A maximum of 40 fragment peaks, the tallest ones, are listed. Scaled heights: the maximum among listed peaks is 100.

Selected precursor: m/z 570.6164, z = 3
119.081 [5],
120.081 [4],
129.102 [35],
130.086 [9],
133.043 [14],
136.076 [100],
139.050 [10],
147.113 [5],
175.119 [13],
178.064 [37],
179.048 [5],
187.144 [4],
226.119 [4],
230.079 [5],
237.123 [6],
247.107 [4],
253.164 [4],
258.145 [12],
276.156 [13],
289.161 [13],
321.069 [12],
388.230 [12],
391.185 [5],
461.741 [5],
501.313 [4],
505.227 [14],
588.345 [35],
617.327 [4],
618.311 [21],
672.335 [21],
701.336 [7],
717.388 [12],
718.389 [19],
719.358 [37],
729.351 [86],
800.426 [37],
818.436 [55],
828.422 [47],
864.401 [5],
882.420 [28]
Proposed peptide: LRTEGDGVYTLNN[Deamidated]EK
Conf.: probable
Monoisotopic mass: 1708.8268 Da | Error: +0.3 ppm | Protein: Haptoglobin (HP, P00738) | Position in protein: 117-131 | Taxon: Homo sapiens
Ions assigned: 147.11 y1, 276.16 y2, 391.19 y3, 505.23 y4, 618.31 y5, 719.36 y6, 882.42 y7, 672.34 b6, 729.35 b7, 828.42 b8, 129.10 y1-H2O, 130.09 y1-NH3, 258.15 y2-H2O, 253.16 b2-NH3, 800.43 a8, 230.08 int(NN[Deamidated]), 136.08 immonium Y

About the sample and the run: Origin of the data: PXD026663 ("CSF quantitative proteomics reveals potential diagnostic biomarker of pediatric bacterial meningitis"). The sample material stems from Homo sapiens. Experimental condition: material: cerebrospinal fluid. Digested with trypsin. Acquisition instrument: Q Exactive. These are deconvoluted peaks, so an ion of higher charge, the precursor included, can appear at its 1+ m/z.